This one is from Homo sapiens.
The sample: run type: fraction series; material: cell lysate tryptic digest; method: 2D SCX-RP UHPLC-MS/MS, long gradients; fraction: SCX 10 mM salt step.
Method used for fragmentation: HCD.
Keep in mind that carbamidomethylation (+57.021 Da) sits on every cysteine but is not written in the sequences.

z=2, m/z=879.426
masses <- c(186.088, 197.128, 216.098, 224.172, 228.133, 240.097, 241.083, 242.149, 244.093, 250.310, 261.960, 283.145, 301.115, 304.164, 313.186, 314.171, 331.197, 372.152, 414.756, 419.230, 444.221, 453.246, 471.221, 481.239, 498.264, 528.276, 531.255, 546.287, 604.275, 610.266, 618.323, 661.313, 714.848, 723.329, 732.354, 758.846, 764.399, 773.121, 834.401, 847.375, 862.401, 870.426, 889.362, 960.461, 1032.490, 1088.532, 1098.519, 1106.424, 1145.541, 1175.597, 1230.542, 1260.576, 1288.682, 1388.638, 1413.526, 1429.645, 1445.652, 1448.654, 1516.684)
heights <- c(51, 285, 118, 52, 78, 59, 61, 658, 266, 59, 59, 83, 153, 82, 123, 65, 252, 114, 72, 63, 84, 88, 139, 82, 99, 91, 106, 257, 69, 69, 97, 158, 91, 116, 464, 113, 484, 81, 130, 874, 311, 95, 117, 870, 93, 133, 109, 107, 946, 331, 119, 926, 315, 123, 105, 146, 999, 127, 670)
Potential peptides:
1) AAVAGQDGQIDADELQ[+0.9840]R 99%
PTMs: deamidation on Q16; Calculated monoisotopic mass: 1756.8228 Da; Explained intensity: 65%; Cleavages seen: 12 of 16; Species: Homo sapiens; Precursor neutral mass: 1756.837 Da; Residues whose order the peaks leave open: A1-V3, E14-L15, Q16-R17
Fragment annotation: 1445.65 [y13], 1145.54 [y10], 1260.58 [y11], 847.38 [y7], 960.46 [y8], 1516.68 [y14], 242.15 [b3], 732.35 [y6], 244.09 [QD internal], 546.29 [y4], 661.31 [y5], 301.12 [GQD internal], 1088.53 [y9], 313.19 [b4], 1388.64 [y12], 216.10 [QD-CO internal], 723.33 [y13²⁺], 372.15 [AGQD internal], 758.85 [y14²⁺], 498.26 [b6], 528.28 [y4-H2O], 304.16 [y2], 481.24 [b6-NH3], 228.13 [VAG internal], 186.09 [GQ internal]